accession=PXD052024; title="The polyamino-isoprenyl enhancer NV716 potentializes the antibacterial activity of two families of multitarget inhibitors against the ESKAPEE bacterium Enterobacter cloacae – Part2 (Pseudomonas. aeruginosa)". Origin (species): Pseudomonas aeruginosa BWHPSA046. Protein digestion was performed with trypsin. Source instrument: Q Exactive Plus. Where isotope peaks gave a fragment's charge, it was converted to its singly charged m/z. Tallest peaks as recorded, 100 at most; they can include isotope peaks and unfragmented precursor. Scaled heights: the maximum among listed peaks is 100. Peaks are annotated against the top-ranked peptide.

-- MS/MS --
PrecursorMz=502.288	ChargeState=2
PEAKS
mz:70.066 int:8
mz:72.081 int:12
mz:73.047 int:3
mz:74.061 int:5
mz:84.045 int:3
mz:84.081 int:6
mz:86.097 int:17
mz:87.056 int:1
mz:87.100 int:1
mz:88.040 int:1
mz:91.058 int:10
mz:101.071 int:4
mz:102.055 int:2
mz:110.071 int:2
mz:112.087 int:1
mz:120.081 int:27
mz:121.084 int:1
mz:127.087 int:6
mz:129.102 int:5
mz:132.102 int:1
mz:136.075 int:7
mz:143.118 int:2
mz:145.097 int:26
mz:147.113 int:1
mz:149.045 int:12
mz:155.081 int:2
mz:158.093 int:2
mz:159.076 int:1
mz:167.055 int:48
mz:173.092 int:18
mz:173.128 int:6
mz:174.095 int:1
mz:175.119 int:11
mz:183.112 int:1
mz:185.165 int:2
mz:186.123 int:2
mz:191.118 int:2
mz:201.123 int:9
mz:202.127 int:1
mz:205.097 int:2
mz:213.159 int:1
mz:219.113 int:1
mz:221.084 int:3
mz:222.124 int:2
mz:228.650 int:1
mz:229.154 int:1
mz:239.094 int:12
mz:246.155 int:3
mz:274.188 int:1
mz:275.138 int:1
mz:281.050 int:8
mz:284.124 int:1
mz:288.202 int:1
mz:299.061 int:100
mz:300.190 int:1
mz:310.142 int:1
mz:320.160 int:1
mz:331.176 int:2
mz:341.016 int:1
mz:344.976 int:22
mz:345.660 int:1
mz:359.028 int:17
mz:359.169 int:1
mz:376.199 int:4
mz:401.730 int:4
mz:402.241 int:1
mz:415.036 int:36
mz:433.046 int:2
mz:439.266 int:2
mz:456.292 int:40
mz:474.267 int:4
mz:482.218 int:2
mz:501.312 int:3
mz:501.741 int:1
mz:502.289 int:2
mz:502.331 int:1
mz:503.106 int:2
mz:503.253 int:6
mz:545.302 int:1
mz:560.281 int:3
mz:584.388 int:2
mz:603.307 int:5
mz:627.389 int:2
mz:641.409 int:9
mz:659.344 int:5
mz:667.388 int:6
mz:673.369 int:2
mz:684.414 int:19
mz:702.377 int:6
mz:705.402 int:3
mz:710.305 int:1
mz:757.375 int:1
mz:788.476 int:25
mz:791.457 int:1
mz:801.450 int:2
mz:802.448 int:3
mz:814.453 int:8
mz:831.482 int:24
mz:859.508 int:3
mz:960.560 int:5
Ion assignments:
mz,ion
175.119,y1 +R
246.155,y2 +A
456.292,y4 +PL
228.650,y4++
627.389,y5 +K(carb)
684.414,y6 +G
831.482,y7 +F
173.092,b2 +TA
320.160,b3 +F
158.093,y1-NH3
439.266,y4-NH3
667.388,y6-NH3
814.453,y7-NH3
155.081,b2-H2O
359.169,b4-H2O
74.061,a1
145.097,a2
502.289,parent++
376.199,internal FGK(carb)
70.066,immonium P
86.097,immonium L/I
112.087,immonium R-NH3
120.081,immonium F
87.100,immonium L/I isotope
121.084,immonium F isotope
174.095,b2 isotope
Ranked matches:
* TAFGK(carb)PLAR, 0.90
Molecular formula: C45H74N14O12
Calculated monoisotopic mass: 1002.5611 Da
Intensity explained: 33%
Stretches of unproven order: T1-A2, P6-L7